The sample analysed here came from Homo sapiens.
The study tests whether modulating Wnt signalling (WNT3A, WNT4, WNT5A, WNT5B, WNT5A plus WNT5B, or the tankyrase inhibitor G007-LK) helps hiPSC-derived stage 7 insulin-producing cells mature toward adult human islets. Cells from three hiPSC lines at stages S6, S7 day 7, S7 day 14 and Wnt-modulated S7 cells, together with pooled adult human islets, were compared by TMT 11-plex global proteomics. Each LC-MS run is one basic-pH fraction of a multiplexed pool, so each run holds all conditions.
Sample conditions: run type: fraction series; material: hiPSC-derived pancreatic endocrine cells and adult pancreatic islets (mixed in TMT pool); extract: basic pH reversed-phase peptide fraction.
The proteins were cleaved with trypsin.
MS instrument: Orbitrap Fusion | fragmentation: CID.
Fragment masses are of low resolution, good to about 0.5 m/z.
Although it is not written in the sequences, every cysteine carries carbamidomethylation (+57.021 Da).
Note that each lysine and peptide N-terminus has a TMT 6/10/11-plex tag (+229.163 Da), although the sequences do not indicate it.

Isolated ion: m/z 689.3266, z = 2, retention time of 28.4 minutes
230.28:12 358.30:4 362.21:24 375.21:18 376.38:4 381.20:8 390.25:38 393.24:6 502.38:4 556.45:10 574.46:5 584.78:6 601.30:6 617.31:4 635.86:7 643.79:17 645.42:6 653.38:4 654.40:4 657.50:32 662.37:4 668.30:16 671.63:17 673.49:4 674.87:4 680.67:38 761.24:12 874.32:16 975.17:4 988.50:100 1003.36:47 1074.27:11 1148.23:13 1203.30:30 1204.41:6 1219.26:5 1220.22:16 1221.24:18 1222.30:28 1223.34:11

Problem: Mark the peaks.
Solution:
375.21  y3
617.31  y5
988.50  y8
390.25  b1
601.30  b3
761.24  b4
874.32  b5
1003.36  b6
1074.27  b7
1203.30  b8
362.21  a1
680.67  precursor-18^2
376.38  y3+i
1204.41  b8+i

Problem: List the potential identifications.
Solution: CPNCLEAER - very high